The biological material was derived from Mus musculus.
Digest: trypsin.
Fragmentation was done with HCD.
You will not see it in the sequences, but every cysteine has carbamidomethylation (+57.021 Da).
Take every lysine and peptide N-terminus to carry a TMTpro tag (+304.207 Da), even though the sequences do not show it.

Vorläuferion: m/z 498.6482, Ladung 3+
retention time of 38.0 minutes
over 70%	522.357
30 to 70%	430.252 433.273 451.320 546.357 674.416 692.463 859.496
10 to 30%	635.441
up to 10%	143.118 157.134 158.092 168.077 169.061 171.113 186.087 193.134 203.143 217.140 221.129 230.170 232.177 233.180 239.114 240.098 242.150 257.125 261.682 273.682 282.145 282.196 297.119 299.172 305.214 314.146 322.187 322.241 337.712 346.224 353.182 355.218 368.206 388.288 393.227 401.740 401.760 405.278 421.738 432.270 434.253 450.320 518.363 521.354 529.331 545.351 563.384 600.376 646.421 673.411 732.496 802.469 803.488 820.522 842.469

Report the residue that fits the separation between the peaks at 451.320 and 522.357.
A residue mass of 71.037, that of alanine (A), matches the observed gap of 71.037.

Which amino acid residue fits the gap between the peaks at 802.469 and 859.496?
The gap amounts to 57.027; the matching residue is glycine (G) at residue mass 57.021.

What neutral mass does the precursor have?
Applying (m/z − 1.00728) × 3 yields 1492.923 Da.

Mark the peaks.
{"451.320": "y1+ +K", "522.357": "y2+ +A", "261.682": "y2++", "635.441": "y3+ +L", "692.463": "y4+ +G", "820.522": "y5+ +Q", "433.273": "b1+ +Q", "546.357": "b2+ +L", "674.416": "b3+ +Q", "802.469": "b4+ +Q", "859.496": "b5+ +G", "803.488": "y5-NH3+", "529.331": "b2-NH3+", "842.469": "b5-NH3+", "405.278": "a1+", "518.363": "a2+", "646.421": "a3+", "143.118": "int GL-CO", "158.092": "int QG-CO", "171.113": "int GL", "186.087": "int QG", "242.150": "int LQ", "257.125": "int QQ", "299.172": "int QGL", "314.146": "int QQG", "305.214": "whole tag"}

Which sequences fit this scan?
1) QLQQGLAK, confident

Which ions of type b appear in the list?
b1, b2, b3, b4 and b5.

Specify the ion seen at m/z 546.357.
The m/z 546.357 peak is b2+, meaning the first 2 residues (QL), charge 1+.

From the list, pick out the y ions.
y1, y2, y3, y4 and y5.

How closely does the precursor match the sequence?
Compared with the calculated m/z (498.6480), the error amounts to +0.3 ppm.